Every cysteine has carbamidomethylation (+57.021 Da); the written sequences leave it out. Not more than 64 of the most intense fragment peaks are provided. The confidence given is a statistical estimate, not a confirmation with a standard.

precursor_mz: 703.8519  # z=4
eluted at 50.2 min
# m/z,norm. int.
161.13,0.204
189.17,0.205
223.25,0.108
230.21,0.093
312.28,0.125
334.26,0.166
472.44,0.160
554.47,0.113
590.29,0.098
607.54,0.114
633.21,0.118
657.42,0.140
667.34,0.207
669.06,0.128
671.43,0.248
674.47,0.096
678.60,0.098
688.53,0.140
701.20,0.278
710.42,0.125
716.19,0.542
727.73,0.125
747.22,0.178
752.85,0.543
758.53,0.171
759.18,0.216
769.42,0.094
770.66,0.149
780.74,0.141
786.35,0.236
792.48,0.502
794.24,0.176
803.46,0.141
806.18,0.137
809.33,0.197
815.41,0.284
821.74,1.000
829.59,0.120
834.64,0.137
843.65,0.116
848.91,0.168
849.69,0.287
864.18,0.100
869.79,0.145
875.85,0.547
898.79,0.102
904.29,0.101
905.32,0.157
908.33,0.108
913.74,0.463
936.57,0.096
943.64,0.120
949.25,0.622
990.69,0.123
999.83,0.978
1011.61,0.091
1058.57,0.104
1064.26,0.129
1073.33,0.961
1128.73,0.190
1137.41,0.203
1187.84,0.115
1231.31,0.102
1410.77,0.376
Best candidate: TSYSTQFTAESAKPALADNKFLEHR - 99%
Mods: none; Formula: C124H190N34O41; Theoretical neutral mass: 2811.3828 Da; Precursor error: -1.5 ppm; Explained intensity: 57%; Bonds covered: 17 of 24; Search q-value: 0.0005; Observed mass: 2811.378 Da
Interpreted peaks:
161.13: a2
189.17: b2
312.28: y2
334.26: b3-18
472.44: y7(2+)
554.47: y4
633.21: y17(3+)
657.42: y11(2+)
701.20: y5
716.19: y19(3+)
758.53: y20(3+)
786.35: b15(2+) or y21-18(3+)
792.48: y21(3+)
815.41: b7
829.59: y6
848.91: y15(2+)
875.85: y23(3+)
913.74: y16(2+)
943.64: y7
949.25: y17(2+)
999.83: y18(2+)
1058.57: y8
1064.26: y19-18(2+)
1073.33: y19(2+)
1137.41: y20(2+)
1187.84: y21(2+)
1231.31: y22(2+)
1410.77: y12

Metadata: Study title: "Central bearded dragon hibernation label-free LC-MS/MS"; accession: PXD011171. Material from Pogona vitticeps was analysed. Proteins were digested with trypsin. Instrument: Orbitrap Fusion Lumos. Fragments were measured at unit resolution, so match them within 0.5 m/z.